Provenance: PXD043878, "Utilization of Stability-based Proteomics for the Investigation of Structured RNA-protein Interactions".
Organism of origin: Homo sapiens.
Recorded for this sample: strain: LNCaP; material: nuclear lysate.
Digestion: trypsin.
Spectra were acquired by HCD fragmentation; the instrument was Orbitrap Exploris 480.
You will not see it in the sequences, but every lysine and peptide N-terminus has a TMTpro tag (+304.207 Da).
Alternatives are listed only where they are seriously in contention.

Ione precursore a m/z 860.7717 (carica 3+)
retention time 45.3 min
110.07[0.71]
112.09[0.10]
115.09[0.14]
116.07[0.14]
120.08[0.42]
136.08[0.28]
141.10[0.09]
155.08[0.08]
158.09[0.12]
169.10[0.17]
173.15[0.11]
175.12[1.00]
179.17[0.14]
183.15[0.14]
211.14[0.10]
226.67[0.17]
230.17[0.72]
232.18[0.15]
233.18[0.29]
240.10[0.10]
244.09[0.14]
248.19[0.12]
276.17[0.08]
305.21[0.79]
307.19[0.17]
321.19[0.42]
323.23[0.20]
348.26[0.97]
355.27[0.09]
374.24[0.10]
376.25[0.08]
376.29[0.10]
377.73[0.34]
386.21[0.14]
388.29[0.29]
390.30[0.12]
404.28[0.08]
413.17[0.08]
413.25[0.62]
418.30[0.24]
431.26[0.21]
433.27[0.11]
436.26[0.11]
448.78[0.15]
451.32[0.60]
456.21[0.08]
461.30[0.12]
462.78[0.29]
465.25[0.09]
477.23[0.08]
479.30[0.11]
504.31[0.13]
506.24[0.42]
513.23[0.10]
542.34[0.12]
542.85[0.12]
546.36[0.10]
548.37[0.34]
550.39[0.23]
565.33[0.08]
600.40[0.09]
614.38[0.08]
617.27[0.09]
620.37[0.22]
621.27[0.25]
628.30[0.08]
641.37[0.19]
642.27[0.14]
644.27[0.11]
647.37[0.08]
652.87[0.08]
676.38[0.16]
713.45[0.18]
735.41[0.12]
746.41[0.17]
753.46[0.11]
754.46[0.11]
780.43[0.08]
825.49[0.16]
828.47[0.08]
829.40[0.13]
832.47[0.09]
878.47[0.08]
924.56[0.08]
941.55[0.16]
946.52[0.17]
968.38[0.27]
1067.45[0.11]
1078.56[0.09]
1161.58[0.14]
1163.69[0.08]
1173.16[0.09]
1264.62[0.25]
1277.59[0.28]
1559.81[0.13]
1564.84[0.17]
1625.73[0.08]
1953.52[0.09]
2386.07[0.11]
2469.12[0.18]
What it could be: {"KAM(+15.99)GYQPLVTMDDAMER": "highly likely, 90%"}
Modifications: oxidation on M3
Calculated mass: 2579.3043 Da
Precursor mass error: -4.3 ppm
Explained intensity: 19%
Source protein: Sterol-4-alpha-carboxylate 3-dehydrogenase, decarboxylating (NSDHL, Q15738)
Protein positions: 345-361
Organism: Homo sapiens
Measured neutral mass: 2579.293 Da
Peak labels:
  112.09 imm(R-NH3)
  136.08 imm(Y)
  158.09 y1-NH3
  175.12 y1
  305.21 tag ion
  506.24 y4
  621.27 y5
  968.38 y8
  1067.45 y9
  1277.59 y11
  1625.73 y14